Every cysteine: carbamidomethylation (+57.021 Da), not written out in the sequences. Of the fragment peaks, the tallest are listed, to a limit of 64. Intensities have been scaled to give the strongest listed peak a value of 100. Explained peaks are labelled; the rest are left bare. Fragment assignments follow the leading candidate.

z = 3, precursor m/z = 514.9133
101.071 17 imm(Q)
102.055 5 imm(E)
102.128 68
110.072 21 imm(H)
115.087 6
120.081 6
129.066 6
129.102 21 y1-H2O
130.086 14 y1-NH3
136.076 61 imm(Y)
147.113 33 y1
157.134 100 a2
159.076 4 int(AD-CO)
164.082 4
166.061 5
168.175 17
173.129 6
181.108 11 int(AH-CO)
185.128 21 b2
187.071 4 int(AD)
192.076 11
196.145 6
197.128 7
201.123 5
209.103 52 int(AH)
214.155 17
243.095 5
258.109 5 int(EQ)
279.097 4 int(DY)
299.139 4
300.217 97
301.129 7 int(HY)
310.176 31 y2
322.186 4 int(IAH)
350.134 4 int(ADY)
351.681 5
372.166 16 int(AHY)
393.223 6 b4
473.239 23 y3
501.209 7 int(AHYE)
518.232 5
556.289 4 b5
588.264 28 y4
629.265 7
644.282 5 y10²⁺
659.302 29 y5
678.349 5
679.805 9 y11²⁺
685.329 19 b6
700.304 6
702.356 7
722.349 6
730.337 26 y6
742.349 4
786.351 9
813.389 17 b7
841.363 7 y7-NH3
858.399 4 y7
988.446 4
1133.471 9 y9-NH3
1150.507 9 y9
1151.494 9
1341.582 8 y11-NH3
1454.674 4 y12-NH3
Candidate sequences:
  AIAHYEQAADYYK, 99%
Modified residues: none | Calculated monoisotopic mass: 1541.7151 Da | Error: +2.0 ppm | Explained intensity: 66% | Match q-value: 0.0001 | Neutral mass: 1541.718 Da

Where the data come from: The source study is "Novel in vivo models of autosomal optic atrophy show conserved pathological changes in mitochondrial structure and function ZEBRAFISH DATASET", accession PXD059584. Species sampled: Danio rerio. Experimental condition: material: larval heads. The proteins underwent trypsin digestion. Note that the instrument was Q Exactive. Fragment m/z values are singly charged equivalents where a charge could be assigned, and as recorded otherwise.